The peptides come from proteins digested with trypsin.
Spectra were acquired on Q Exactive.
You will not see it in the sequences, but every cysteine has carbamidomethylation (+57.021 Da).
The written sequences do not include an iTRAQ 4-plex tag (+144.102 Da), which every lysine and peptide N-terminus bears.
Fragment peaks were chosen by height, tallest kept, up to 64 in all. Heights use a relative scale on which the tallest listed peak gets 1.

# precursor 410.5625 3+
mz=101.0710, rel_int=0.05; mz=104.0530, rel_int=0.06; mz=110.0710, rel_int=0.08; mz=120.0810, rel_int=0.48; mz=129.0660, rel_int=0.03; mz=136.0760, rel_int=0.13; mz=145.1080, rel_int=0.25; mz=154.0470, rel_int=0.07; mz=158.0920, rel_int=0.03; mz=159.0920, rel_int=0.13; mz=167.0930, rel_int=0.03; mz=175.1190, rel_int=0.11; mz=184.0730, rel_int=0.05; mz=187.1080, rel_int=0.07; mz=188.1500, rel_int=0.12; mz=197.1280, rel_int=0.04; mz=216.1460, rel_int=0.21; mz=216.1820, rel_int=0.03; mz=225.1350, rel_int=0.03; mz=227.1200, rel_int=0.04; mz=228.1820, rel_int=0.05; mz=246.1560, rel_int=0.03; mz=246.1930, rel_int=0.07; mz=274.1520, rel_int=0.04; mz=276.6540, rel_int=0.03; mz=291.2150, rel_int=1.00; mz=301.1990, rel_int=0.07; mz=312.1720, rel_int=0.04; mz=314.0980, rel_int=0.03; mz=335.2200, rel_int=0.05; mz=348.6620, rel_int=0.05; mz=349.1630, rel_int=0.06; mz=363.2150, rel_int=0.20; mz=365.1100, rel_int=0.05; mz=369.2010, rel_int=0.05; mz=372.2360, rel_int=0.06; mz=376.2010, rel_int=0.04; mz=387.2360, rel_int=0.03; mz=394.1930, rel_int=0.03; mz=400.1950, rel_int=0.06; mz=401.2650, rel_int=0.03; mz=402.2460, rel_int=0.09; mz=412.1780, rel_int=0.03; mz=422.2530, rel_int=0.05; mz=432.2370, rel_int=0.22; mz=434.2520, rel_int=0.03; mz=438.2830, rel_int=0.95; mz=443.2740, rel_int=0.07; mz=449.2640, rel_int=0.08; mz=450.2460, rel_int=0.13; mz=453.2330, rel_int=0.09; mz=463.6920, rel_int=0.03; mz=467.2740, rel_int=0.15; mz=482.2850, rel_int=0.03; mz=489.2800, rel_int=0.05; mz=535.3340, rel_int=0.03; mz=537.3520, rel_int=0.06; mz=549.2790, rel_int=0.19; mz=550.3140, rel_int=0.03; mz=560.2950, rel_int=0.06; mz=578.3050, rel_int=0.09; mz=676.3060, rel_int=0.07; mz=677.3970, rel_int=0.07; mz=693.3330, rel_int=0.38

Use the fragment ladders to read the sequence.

The precursor has m/z 410.5625 and charge 3+, which gives a neutral mass of 1228.666 Da.

Reading the y ions from the C-terminus, with water plus a proton (19.018) as the start:
y1 291.2150: +272.1972 = K(+144.10)
y2 438.2830: +147.0680 = F
y3 537.3520: +99.0690 = V
Subtracting the last y ion from MH+: 692.32 = a stretch that the mass alone does not identify

In the b series, reading runs from the N-terminus and begins at a proton (1.007):
b1 216.1460: +215.1387 = A with the terminal +144.10
b2 363.2150: +147.0690 = F
b3 450.2460: +87.0310 = S
b4 578.3050: +128.0590 = Q
b5 693.3330: +115.0280 = D
From the last b ion to the whole peptide (MH+ - H2O): 518.33 = a stretch that the mass alone does not identify

The matched peptide reads AFSQDVFK and has a calculated mass of 1228.670 Da.

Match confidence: 99%
Peaks accounted for: 101.0710 Q immonium, 120.0810 F immonium, 145.1080 cleaved tag, 188.1500 a1, 216.1460 b1, 291.2150 y1, 335.2200 a2, 363.2150 b2, 422.2530 a3, 432.2370 b3-H2O, 438.2830 y2, 450.2460 b3, 537.3520 y3, 550.3140 a4, 560.2950 b4-H2O, 578.3050 b4, 676.3060 b5-NH3, 693.3330 b5